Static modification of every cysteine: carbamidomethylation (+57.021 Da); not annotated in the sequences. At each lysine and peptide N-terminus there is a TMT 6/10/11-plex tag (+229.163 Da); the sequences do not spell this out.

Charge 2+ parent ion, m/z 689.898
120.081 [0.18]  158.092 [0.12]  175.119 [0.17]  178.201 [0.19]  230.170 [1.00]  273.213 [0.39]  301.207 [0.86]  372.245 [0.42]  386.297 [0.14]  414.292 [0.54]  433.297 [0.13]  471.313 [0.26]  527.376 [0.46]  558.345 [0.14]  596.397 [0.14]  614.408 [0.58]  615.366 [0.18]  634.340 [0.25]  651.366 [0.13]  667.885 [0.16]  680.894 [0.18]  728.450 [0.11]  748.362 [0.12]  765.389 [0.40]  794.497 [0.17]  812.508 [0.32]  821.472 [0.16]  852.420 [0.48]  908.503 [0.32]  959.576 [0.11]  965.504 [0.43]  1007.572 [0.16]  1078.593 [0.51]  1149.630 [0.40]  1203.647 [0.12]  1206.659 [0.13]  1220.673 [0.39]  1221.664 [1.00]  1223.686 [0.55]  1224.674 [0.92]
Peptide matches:
- ALLSPTFTSGR (99%)
PTMs: only the fixed ones; Chemical formula: C59[13C]4H104N15[15N]O18; Calculated mass: 1377.7819 Da; Explained intensity: 54%; Backbone bonds with an ion: 7 of 10; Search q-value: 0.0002; Order not shown by the fragments: P5-T6, T8-G10
Labelled peaks: imm. F at 120.081; y1-NH3+ at 158.092; y1+ at 175.119; intact tag at 230.170; a1+ at 273.213; b1+ at 301.207; a2+ at 386.297; b2+ at 414.292; b3+ at 527.376; b4-H2O+ at 596.397; b4+ at 614.408; parent-H2O++ at 680.894; y7-NH3+ at 748.362; y7+ at 765.389; b6-H2O+ at 794.497; b6+ at 812.508; y8+ at 852.420; b7+ at 959.576; y9+ at 965.504; y10+ at 1078.593

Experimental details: The sample is from Mus musculus. Recorded for this sample: run type: fraction series; material: liver; genotype: Hlcs floxed; time: 24 h fasted; tmt mix: eGFP-injected control and iCre-injected Hlcs liver knockout; fraction: 12. Digestion protease: trypsin. Instrument: Orbitrap Fusion Lumos (fragmentation by HCD).